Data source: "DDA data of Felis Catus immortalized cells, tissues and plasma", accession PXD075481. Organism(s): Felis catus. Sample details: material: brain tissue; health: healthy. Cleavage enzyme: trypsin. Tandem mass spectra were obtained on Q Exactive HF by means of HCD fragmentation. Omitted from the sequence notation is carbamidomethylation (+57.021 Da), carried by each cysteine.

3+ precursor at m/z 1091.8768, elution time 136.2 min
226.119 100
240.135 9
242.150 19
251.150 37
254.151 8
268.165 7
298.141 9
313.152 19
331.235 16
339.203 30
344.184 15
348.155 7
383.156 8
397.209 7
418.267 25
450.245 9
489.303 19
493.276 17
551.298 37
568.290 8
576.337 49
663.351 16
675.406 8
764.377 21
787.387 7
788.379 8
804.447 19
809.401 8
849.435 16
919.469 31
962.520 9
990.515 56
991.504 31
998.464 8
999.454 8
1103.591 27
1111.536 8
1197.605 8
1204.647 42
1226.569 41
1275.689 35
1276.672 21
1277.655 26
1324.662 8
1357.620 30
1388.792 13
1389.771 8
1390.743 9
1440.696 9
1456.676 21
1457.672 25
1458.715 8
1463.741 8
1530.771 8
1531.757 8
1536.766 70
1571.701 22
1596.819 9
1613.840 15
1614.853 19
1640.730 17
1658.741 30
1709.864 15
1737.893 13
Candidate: [Acetyl]-AAYPYRPGPGAGPAGGAALPDQSFLWNVFQR (90%)
Modified residues: acetylation on the N-terminus
Elemental formula: C152H217N41O41
Matched intensity: 16%
Bond coverage: 8 of 30
From protein: EF-hand domain-containing protein (ABHD5, A0ABI7VPP0)
Position in protein: 2-32
Residues the ladder does not order: A1-Y3, P4-R6, P7-L19, P20-D21, Q22-F24, N27-V28, F29-R31
Ions assigned:
- b3, 348.155
- y3, 450.245
- y5, 663.351
- b6, 764.377
- y6, 849.435
- y7, 962.520
- b9-NH3, 998.464
- y10, 1324.662
- y28(2+), 1463.741
- y12, 1536.766
- a19, 1709.864
- b19, 1737.893